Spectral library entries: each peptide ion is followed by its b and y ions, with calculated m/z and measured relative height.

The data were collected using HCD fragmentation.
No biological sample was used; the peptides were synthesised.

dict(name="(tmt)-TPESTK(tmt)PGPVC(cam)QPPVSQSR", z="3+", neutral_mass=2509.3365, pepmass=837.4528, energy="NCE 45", data=[(175.119, 39, "y1"), (262.151, 13, "y2"), (331.218, 100, "b1"), (337.185, 3, "y6 2+"), (385.711, 2, "y7 2+"), (390.210, 9, "y3"), (477.242, 23, "y4"), (551.829, 43, "b6 2+"), (557.313, 23, "b3"), (576.310, 8, "y5"), (579.290, 2, "y10 2+"), (628.866, 24, "b8 2+"), (644.345, 19, "b4"), (656.327, 12, "y12 2+"), (673.363, 30, "y6"), (677.393, 2, "b9 2+"), (726.927, 10, "b10 2+"), (745.393, 13, "b5"), (770.416, 88, "y7"), (806.942, 4, "b11 2+"), (870.971, 3, "b12 2+"), (883.483, 3, "y14 2+"), (898.474, 10, "y8"), (1058.505, 15, "y9"), (1102.651, 3, "b6"), (1157.573, 4, "y10"), (1254.626, 8, "y11"), (1311.647, 8, "y12"), (1408.700, 29, "y13")])

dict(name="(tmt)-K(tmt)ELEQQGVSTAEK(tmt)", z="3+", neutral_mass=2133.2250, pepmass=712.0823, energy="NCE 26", data=[(358.739, 13, "b2 2+"), (376.276, 18, "y1"), (479.802, 29, "b4 2+"), (505.318, 19, "y2"), (543.832, 24, "b5 2+"), (576.355, 25, "y3"), (607.861, 45, "b6 2+"), (636.372, 55, "b7 2+"), (677.403, 25, "y4"), (685.906, 100, "b8 2+"), (729.422, 34, "b9 2+"), (764.435, 69, "y5"), (779.946, 19, "b10 2+"), (815.464, 20, "b11 2+"), (863.504, 10, "y6"), (879.986, 16, "b12 2+"), (920.525, 33, "y7"), (1048.584, 8, "y8"), (1086.656, 7, "b5"), (1176.642, 9, "y9")])

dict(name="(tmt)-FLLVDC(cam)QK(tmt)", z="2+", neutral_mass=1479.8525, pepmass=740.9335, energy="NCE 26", data=[(376.276, 17, "y1"), (377.239, 41, "b1"), (490.323, 50, "b2"), (504.334, 8, "y2"), (552.818, 3, "y7 2+"), (603.407, 55, "b3"), (664.365, 100, "y3"), (702.475, 44, "b4"), (779.392, 57, "y4"), (817.502, 92, "b5"), (878.460, 49, "y5"), (977.533, 5, "b6"), (991.544, 48, "y6"), (1104.628, 38, "y7")])

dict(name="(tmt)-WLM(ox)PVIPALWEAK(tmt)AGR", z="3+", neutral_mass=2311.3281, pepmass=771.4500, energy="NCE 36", data=[(175.119, 10, "y1"), (232.140, 3, "y2"), (303.178, 4, "y3"), (330.721, 1, "y4 2+"), (366.240, 15, "y5 2+"), (416.250, 31, "b1"), (430.761, 2, "y6 2+"), (523.801, 8, "y7 2+"), (529.334, 36, "b2"), (580.343, 6, "y8 2+"), (615.861, 1, "y9 2+"), (660.435, 3, "y4"), (664.388, 67, "y10 2+"), (676.369, 46, "b3"), (720.930, 12, "y11 2+"), (731.473, 12, "y5"), (818.990, 32, "y13 2+"), (860.515, 39, "y6"), (872.490, 14, "b5"), (892.508, 5, "y14 2+"), (949.050, 3, "y15 2+"), (985.574, 14, "b6"), (1041.105, 2, "b14 2+"), (1046.594, 45, "y7"), (1069.615, 10, "b15 2+"), (1153.664, 5, "b8"), (1159.678, 9, "y8"), (1230.716, 9, "y9"), (1266.748, 2, "b9"), (1327.768, 100, "y10"), (1440.852, 10, "y11"), (1636.974, 13, "y13")])

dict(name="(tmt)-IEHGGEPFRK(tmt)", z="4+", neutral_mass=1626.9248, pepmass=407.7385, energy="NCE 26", data=[(305.182, 21, "b3 2+"), (333.692, 4, "b4 2+"), (343.254, 7, "b1"), (362.203, 3, "b5 2+"), (376.276, 4, "y1"), (386.219, 13, "y8 3+"), (388.753, 19, "y4 2+"), (418.226, 5, "b9 3+"), (426.724, 10, "b6 2+"), (472.297, 44, "b2"), (475.251, 4, "b7 2+"), (481.785, 16, "y6 2+"), (510.295, 100, "y7 2+"), (578.825, 6, "y8 2+"), (609.356, 2, "b3"), (643.346, 2, "y9 2+")])

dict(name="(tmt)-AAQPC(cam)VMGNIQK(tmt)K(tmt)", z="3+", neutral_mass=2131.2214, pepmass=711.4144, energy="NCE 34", data=[(301.207, 29, "b1"), (367.270, 4, "y2 2+"), (372.244, 44, "b2"), (376.276, 33, "y1"), (431.300, 9, "y3 2+"), (487.842, 14, "y4 2+"), (500.303, 100, "b3"), (544.863, 7, "y5 2+"), (573.374, 17, "y6 2+"), (638.894, 17, "y7 2+"), (688.428, 8, "y8 2+"), (733.534, 14, "y2"), (757.386, 13, "b5"), (768.444, 3, "y9 2+"), (816.970, 81, "y10 2+"), (856.455, 19, "b6"), (861.592, 18, "y3"), (878.984, 7, "b12 2+"), (880.999, 7, "y11 2+"), (916.518, 13, "y12 2+"), (974.676, 5, "y4"), (1145.741, 8, "y6"), (1158.560, 5, "b9"), (1276.781, 8, "y7")])

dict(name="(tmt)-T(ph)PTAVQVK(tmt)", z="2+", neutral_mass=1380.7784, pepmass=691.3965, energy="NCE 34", data=[(376.276, 35, "y1"), (411.184, 100, "b1"), (475.344, 20, "y2"), (486.308, 5, "y7 2+"), (603.403, 29, "y3"), (680.322, 2, "b4"), (702.471, 15, "y4"), (773.508, 11, "y5"), (779.390, 4, "b5"), (874.556, 6, "y6"), (907.449, 2, "b6"), (971.609, 97, "y7"), (1006.517, 2, "b7")])